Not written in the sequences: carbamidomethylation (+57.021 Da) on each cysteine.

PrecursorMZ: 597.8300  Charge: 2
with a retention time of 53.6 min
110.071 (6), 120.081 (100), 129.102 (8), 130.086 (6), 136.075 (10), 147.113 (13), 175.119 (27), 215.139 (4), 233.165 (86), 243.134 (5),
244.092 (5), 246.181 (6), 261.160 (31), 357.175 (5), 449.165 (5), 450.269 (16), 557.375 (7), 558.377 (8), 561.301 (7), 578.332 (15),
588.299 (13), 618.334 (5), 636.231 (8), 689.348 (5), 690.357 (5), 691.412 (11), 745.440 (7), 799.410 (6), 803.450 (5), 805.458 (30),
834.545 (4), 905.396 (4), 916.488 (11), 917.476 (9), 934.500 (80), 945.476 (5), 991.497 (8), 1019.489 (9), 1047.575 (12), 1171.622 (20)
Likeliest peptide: FLENLQGFVK
Probability correct: 0.99
Molecular formula: C57H87N13O15 | Matched intensity: 74% | Bonds covered: 8 of 9 | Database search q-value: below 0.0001 | Protein match: Complement component 1 Q subcomponent-binding protein, mitochondrial (c1qbp, A0A2U9B913) | Observed mass: 1193.645 Da | Residues whose order the peaks leave open: G7-F8
Matched peaks: 120.08 imm. F, 129.10 y1-H2O, 130.09 y1-NH3, 147.11 y1, 215.14 int LE-CO, 233.17 a2, 243.13 int LE, 244.09 int EN, 246.18 y2, 261.16 b2, 357.18 int LEN, 450.27 y4, 561.30 y5-NH3, 578.33 y5, 691.41 y6, 805.46 y7, 916.49 y8-H2O, 917.48 y8-NH3, 934.50 y8, 1047.58 y9

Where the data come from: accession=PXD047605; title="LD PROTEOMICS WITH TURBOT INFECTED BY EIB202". The biological source of the sample is Scophthalmus maximus. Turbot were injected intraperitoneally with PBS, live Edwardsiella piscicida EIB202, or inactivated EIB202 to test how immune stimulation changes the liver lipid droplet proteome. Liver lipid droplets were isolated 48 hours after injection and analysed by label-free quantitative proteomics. Sample conditions: material: liver lipid droplets; time: 48 hours post-injection; treatment: PBS injection (control). Digestion enzyme: trypsin. For these measurements the instrument was Q Exactive HF and fragmentation was done by HCD.